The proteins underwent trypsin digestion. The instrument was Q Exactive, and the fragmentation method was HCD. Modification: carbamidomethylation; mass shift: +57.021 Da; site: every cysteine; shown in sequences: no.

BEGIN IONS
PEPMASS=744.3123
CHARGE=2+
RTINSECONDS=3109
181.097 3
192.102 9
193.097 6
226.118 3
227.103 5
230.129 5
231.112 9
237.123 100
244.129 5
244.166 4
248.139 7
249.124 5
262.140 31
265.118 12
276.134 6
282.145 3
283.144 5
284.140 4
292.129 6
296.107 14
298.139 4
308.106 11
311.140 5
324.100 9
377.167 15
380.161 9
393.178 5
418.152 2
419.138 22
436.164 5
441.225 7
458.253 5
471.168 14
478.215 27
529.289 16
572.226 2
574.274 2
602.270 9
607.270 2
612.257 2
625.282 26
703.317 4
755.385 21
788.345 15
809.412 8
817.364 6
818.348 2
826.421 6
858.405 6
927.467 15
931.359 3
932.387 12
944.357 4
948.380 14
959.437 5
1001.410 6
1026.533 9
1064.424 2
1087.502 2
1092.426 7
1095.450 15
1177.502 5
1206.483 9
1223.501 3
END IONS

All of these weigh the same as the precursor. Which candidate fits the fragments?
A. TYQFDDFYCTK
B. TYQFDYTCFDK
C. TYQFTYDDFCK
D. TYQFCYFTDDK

Candidate D. A count of matched b and y ions gives 6 for A, 8 for B, 6 for C and 11 for D.

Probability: 99%
Fragment matches: 231.112 [internal-FT-H2O] | 237.123 [a2] | 244.129 [y2-H2O] | 248.139 [internal-QF-CO] | 249.124 [internal-FT] | 262.140 [y2] | 265.118 [b2] | 276.134 [internal-QF] | 283.144 [internal-YF-CO] | 292.129 [internal-YQ] | 296.107 [internal-CY-CO] | 308.106 [internal-FC] | 311.140 [internal-YF] | 324.100 [internal-CY] | 377.167 [y3] | 393.178 [b3] | 436.164 [internal-QFC] | 471.168 [internal-FCY] | 478.215 [y4] | 607.270 [y5-H2O] | 612.257 [y9++] | 625.282 [y5] | 788.345 [y6] | 931.359 [y7-NH3] | 948.380 [y7] | 1095.450 [y8] | 1206.483 [y9-NH3] | 1223.501 [y9]